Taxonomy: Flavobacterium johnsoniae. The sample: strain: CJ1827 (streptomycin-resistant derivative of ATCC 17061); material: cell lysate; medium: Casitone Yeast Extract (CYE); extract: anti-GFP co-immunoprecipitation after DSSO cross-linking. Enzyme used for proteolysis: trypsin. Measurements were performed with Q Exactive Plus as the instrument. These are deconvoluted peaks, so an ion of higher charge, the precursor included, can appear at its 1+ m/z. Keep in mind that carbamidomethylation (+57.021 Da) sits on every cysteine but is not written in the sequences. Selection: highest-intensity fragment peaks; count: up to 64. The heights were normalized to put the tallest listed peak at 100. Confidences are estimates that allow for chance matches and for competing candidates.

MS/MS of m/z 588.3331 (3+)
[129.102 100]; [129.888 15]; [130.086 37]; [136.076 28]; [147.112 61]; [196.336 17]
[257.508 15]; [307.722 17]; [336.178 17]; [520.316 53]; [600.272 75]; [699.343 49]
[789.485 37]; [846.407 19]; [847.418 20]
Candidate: AQREDVFKGVIPYLK
Match confidence: 0.90
Molecular formula: C82H131N21O22
Matched intensity: 86%
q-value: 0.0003
Species: Flavobacterium johnsoniae
Measured neutral mass: 1761.977 Da
Fragment annotation:
  129.102 y1-H2O
  130.086 y1-NH3
  136.076 immonium Y
  147.112 y1
  520.316 y4
  600.272 b5
  699.343 b6
  789.485 y7
  846.407 b7
  847.418 b7 isotope